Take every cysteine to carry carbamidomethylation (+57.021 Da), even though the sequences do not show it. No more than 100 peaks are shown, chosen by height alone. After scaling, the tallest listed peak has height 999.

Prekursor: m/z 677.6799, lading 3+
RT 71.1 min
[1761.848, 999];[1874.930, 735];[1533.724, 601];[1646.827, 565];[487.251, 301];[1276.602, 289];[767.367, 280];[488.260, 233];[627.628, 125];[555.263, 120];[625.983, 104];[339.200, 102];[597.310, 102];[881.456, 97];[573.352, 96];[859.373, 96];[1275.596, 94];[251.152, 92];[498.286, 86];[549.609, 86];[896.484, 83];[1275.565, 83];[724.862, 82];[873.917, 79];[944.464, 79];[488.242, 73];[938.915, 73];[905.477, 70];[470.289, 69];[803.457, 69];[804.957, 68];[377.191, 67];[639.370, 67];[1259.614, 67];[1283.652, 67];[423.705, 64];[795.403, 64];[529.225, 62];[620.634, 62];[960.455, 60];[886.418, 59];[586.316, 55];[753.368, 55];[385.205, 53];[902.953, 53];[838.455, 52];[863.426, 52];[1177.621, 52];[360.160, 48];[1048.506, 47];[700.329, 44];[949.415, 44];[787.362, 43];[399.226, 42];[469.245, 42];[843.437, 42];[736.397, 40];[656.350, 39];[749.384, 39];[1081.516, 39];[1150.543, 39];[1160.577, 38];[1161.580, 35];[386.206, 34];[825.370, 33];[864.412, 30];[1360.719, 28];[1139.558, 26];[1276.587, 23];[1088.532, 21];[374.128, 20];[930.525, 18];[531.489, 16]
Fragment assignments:
487.251: y_4
586.316: y_5 +V
749.384: y_6 +Y
863.426: y_7 +N
1139.558: y_9 +EF
1276.602: y_10 +H
1533.724: y_13 +SGI
767.367: y_13 2+
1646.827: y_14 +I
1761.848: y_15 +D
1874.930: y_16 +L
385.205: b_4
498.286: b_5 +I
469.245: y_4-H2O
423.705: y_7-NH3 2+
251.152: int(IH)
Possible identities:
  GVLDISGIHEFNYVPNEK 0.99
Formula: C92H139N23O29 | Calculated mass: 2030.0109 Da | Error: +3.4 ppm | Explained intensity: 54% | Bond coverage: 10 of 17 | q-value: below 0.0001 | Source protein: CarboxypepD_reg-like domain-containing protein (SAMN05444388_11198, A0A1M5TEN5) | Species: Flavobacterium johnsoniae | Measured neutral mass: 2030.018 Da | Residues whose order the peaks leave open: G1-V2, S6-I8, E10-F11, P15-K18

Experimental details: Origin (species): Flavobacterium johnsoniae. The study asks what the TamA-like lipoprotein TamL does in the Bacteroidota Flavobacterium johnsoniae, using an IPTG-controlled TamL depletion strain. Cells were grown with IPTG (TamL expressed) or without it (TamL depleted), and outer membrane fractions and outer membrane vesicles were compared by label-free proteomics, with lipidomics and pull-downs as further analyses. Conditions of this sample: medium: CYE medium. Cleaved with trypsin. MS/MS acquired on timsTOF Pro.